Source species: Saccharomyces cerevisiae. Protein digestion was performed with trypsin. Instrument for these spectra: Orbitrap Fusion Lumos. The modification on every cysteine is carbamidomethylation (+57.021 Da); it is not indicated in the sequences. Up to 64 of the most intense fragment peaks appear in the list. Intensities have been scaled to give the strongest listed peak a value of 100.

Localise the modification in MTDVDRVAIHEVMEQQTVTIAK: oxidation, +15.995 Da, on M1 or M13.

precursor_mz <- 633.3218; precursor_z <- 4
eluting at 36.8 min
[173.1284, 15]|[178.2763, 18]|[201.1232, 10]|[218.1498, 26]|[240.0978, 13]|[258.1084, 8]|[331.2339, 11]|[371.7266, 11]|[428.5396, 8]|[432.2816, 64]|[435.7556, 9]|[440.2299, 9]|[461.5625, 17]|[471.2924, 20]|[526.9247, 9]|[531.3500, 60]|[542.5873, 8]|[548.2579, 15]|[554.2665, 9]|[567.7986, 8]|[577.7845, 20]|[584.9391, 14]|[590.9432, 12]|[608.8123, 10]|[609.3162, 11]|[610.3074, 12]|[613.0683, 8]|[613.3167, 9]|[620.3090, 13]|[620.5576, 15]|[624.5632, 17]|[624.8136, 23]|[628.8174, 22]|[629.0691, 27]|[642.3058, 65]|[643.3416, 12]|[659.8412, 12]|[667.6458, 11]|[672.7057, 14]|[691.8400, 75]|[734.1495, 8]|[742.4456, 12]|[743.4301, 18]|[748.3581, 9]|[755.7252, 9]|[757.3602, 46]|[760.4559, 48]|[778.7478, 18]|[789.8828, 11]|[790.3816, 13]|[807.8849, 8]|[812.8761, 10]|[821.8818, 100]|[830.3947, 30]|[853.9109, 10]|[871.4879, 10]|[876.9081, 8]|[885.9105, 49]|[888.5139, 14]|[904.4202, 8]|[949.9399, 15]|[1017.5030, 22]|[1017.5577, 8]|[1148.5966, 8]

Evidence: b11^2 at 642.3058, b12^2 at 691.8400 and b9 at 1017.5030. Fits M1. Does not fit M13. Site assignment: M1 (M[Oxidation]TDVDRVAIHEVMEQQTVTIAK).

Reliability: confident, 99%
Peaks accounted for: y2 at 218.15, y3 at 331.23, y4 at 432.28, y5 at 531.35, y7 at 760.46, y8 at 888.51, y9 at 1017.56, y10 at 1148.60, b8 at 904.42, b9 at 1017.50, b10^2 at 577.78, b11^2 at 642.31, b11^3 at 428.54, b12^2 at 691.84, b12^3 at 461.56, b13^2 at 757.36, b14^2 at 821.88, b14^3 at 548.26, b15^2 at 885.91, b15^3 at 590.94, b16^2 at 949.94, y2-NH3 at 201.12, y7-H2O at 742.45, y7-NH3 at 743.43, y7-H2O^2 at 371.73, y8-NH3 at 871.49, y8-H2O^2 at 435.76, b13-H2O^2 at 748.36, b14-H2O^2 at 812.88, b15-H2O^2 at 876.91, precursor-H2O^4 at 628.82, precursor-NH3^4 at 629.07, int EQ-H2O at 240.10, int EQ at 258.11